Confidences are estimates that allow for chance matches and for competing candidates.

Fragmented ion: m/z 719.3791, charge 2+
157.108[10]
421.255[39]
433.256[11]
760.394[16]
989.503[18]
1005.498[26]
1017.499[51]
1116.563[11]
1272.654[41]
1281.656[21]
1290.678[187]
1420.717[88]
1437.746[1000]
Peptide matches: {"RYLPTEQEVRF": "strong"}
Modified residues: none
Molecular formula: C65H100N18O19
Error: +1.7 ppm
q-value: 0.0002
Measured neutral mass: 1436.744 Da
Order not fixed by the main ion series: Y2-L3, P4-E6, Q7-E8
Annotated peaks: 421.255 = y3, 433.256 = b3, 760.394 = b6, 989.503 = a8, 1005.498 = y8, 1017.499 = b8, 1116.563 = b9, 1272.654 = b10, 1281.656 = y10, 1437.746 = precursor

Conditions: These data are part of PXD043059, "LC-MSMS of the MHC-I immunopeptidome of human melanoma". Taxonomy: Homo sapiens. Take into account that no protease digestion was applied to these peptides. Instrument = orbitrap.